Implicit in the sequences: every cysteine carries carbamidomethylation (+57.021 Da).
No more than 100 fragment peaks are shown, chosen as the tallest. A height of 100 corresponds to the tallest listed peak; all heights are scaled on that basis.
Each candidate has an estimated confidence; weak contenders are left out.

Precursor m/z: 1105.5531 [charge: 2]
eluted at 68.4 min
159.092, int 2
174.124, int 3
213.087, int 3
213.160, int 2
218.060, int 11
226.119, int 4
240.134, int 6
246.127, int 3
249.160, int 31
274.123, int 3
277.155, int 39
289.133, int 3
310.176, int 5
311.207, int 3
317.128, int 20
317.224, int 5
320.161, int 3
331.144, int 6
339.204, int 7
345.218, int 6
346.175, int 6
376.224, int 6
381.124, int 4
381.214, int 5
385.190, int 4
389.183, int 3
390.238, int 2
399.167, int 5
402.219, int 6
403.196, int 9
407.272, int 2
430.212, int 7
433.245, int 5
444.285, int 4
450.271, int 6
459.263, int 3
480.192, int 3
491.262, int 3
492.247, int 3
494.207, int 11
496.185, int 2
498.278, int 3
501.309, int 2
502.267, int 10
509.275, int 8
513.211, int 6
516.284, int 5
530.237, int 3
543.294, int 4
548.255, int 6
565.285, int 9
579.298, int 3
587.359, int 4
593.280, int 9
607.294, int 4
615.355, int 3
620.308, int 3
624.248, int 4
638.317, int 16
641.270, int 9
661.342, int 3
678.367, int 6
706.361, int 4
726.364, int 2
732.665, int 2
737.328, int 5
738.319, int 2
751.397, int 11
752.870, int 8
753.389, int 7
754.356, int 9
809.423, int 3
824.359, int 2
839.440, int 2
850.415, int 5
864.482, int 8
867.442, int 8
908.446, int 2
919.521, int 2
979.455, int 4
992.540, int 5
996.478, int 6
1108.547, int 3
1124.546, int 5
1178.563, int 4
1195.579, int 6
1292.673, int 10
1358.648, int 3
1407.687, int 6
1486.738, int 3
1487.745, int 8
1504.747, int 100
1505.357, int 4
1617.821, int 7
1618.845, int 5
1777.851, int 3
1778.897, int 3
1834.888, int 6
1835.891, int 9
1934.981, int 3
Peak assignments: 1504.747 = y12, 277.155 = b2, 249.160 = a2, 317.128 = int(VGC), 638.317 = y5, 218.060 = int(GC), 751.397 = y6, 1292.673 = y10, 593.280 = b5, 754.356 = int(PDWNQL), 1835.891 = y15 13C, 641.270 = int(PDWNQ), 565.285 = a5, 864.482 = y7, 752.870 = y12++, 509.275 = y4, 1487.745 = y12-NH3, 430.212 = int(LVGC), 1617.821 = y13, 678.367 = a6, 331.144 = int(GCI), 1407.687 = y11, 513.211 = int(PDWN), 1834.888 = y15, 376.224 = b3, 381.214 = y3, 399.167 = int(PDW), 433.245 = b4, 310.176 = y2, 992.540 = y8, 706.361 = b6, 491.262 = y4-H2O, 246.127 = int(CI-CO), 213.087 = int(PD), 492.247 = y4-NH3, 274.123 = int(CI), 1777.851 = y14, 809.423 = y13++, 620.308 = y5-H2O, 1486.738 = y12-H2O, 213.160 = int(LV), 159.092 = imm(W)
Call: YLVGCIPDWNQLLEQAYK
Probability correct: 99%
Alternative assignments: none
PTMs: only the fixed ones; Elemental formula: C102H152N24O29S; Monoisotopic mass: 2209.0878 Da; Precursor error: +1.8 ppm; Explained intensity: 63%; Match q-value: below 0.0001

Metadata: Derived from Fusarium graminearum. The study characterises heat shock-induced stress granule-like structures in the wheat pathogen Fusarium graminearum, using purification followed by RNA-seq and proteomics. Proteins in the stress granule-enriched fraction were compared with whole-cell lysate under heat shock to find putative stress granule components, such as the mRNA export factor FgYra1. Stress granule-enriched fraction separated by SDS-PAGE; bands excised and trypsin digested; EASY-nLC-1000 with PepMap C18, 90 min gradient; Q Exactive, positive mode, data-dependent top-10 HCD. Sample conditions: extract: stress granule-enriched fraction. The enzyme used for digestion was trypsin. Instrument of acquisition: Q Exactive.